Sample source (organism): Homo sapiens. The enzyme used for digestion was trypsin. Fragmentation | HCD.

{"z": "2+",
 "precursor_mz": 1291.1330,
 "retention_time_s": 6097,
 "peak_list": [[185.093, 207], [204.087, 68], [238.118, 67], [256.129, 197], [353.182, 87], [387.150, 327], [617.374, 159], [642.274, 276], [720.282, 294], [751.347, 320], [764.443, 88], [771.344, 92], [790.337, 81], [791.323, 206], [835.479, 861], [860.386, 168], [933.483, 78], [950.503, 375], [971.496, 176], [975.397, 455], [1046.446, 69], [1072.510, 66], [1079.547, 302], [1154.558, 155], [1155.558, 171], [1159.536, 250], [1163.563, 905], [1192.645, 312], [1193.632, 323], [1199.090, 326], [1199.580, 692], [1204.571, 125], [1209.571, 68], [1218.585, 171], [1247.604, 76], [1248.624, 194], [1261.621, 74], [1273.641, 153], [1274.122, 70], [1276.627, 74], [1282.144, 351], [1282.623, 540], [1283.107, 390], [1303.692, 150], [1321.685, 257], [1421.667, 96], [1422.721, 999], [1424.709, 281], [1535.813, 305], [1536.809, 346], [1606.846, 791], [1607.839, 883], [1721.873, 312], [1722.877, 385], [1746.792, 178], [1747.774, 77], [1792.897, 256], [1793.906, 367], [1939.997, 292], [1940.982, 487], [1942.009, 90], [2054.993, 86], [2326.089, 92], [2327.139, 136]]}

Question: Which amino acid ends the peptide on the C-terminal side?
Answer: Residue: lysine (K).

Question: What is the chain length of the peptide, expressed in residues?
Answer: 24 amino acid residues.

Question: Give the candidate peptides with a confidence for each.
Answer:
- SPAPSSDFADAITELEDAFSRQVK (90%)

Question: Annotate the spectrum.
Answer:
y5+ 617.374
y6+ 764.443
y7+ 835.479
y8+ 950.503
y9+ 1079.547
y10+ 1192.645
y11+ 1321.685
y12+ 1422.721
y13+ 1535.813
y14+ 1606.846
y15+ 1721.873
y16+ 1792.897
y17+ 1939.997
y18+ 2054.993
y21+ 2326.089
y21++ 1163.563
y22++ 1199.090
y23++ 1247.604
b2+ 185.093
b3+ 256.129
b4+ 353.182
b7+ 642.274
b9+ 860.386
b10+ 975.397
b11+ 1046.446
b12+ 1159.536
b17+ 1746.792
y8-NH3+ 933.483
y21-H2O++ 1154.558
b3-H2O+ 238.118
b8-H2O+ 771.344
b23-NH3++ 1209.571
precursor-NH3++ 1282.623
internal-PSSD 387.150
y13+ M+1 1536.809
y14+ M+1 1607.839
y15+ M+1 1722.877
y16+ M+1 1793.906

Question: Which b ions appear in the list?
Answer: b2, b3, b4, b7, b9, b10, b11, b12 and b17.

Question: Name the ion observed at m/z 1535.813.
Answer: What appears at m/z 1535.813 is y13+, namely the last 13 residues (ITELEDAFSRQVK), charge 1+.

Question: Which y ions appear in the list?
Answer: y5, y6, y7, y8, y9, y10, y11, y12, y13, y14, y15, y16, y17, y18, y21, y22 and y23.